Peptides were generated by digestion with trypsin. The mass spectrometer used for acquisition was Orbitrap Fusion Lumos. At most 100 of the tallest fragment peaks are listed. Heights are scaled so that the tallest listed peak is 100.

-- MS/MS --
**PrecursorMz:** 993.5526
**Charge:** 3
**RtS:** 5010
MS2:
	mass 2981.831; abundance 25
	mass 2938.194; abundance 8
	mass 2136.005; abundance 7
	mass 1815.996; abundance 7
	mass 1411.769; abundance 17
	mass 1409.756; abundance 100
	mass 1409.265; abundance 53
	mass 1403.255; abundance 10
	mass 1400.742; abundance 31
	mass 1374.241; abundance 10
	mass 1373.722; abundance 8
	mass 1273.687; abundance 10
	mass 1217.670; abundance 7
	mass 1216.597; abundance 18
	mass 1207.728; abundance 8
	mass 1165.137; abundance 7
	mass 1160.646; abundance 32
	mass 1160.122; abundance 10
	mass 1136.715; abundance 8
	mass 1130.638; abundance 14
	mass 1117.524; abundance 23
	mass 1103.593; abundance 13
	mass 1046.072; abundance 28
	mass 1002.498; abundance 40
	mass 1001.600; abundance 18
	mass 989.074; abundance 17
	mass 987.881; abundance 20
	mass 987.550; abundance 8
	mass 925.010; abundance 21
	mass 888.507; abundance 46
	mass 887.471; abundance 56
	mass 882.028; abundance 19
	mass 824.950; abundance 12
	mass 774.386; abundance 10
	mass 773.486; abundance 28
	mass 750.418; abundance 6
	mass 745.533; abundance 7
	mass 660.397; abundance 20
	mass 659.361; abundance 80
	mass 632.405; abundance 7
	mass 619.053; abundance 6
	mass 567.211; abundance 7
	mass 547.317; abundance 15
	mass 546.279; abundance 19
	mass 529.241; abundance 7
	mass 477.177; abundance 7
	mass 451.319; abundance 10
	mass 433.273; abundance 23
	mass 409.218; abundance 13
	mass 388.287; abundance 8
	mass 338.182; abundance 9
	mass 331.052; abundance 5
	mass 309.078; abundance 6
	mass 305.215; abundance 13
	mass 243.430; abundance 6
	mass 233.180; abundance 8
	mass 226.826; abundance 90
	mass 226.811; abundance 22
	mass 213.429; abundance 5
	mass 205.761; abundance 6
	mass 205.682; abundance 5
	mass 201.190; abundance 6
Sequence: [TMTpro]-QNLLDIESLK[TMTpro]VDDLDIHAYR
Estimated confidence: 99%
Could also be: n/a
Mods: a TMTpro tag on the N-terminus and a TMTpro tag on K10
Calculated monoisotopic mass: 2977.6370 Da
Precursor error: -0.3 ppm
Intensity explained: 56%
Bond coverage: 18 of 19
Order not fixed by the main ion series: Y19-R20
Explained peaks: y(5) = 659.361, y(7) = 887.471, b(5) = 888.507, y(8) = 1002.498, b(15) 2+ = 1160.646, y(15) 2+ = 1046.072, b(4) = 773.486, y(9) = 1117.524, b(1) = 433.273, y(13) 2+ = 925.010, precursor-NH3 3+ = 987.881, b(3) = 660.397, y(4) = 546.279, b(10) 2+ = 882.028, y(10) = 1216.597, b(6) = 1001.600, b(12) 2+ = 989.074, b(2) = 547.317, b(7) = 1130.638, y(3) = 409.218, tag ion = 305.215, y(16) 2+ = 1103.593, y(11) 2+ = 824.950, y(6) = 774.386, y(19) 2+ = 1273.687, y(17) 2+ = 1160.122, y(2) = 338.182, precursor-H2O 3+ = 987.550, b(8) = 1217.670, a(3) = 632.405